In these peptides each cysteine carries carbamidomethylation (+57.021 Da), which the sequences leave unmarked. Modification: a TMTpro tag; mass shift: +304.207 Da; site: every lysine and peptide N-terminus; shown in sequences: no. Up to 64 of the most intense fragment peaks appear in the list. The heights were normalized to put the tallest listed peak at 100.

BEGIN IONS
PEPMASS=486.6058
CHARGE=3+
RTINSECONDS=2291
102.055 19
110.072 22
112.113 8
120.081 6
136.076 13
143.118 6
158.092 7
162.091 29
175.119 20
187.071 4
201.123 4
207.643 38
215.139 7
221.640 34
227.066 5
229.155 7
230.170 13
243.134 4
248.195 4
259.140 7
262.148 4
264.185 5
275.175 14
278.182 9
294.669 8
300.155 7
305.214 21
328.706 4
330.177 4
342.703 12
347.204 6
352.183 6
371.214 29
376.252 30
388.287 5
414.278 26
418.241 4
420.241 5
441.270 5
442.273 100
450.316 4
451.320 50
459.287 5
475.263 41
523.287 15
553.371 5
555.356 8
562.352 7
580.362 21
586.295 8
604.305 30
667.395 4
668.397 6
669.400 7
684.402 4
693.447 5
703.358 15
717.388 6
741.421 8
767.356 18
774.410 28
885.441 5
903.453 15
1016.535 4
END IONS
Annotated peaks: y(1) +R at 175.119 | y(3) +AT at 347.204 | y(4) +A at 418.241 | y(5) +G at 475.263 | y(6) +E at 604.305 | y(7) +L at 717.388 | y(8) +G at 774.410 | y(9) +E at 903.453 | y(10) +L at 1016.535 | b(1) +H at 442.273 | b(1)^2+ at 221.640 | b(2) +L at 555.356 | b(2)^2+ at 278.182 | b(3) +E at 684.402 | b(3)^2+ at 342.703 | b(4) +G at 741.421 | b(4)^2+ at 371.214 | y(1)-NH3 at 158.092 | y(2)-NH3 at 259.140 | y(3)-NH3 at 330.177 | y(6)-H2O at 586.295 | y(9)-H2O at 885.441 | a(1) at 414.278 | internal EG at 187.071 | internal LE-CO at 215.139 | internal LE at 243.134 | internal LEG at 300.155 | E immonium at 102.055 | H immonium at 110.072 | whole tag at 305.214
Plausible peptides:
1) HLEGLEGAATR - 99%
PTMs: only the fixed ones
Molecular formula: C56[13C]7H105N17[15N]2O20
Precursor mass error: -0.2 ppm
Explained intensity: 57%
Cleavages seen: 9 of 10
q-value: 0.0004
Observed mass: 1456.796 Da

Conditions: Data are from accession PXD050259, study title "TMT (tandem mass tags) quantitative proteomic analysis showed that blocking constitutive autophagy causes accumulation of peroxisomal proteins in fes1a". Species sampled: Arabidopsis thaliana. Recorded for this sample: material: seedlings; medium: MS solid medium. The sample was digested using trypsin. The mass spectrometer used was Q Exactive HF, with HCD as the fragmentation method.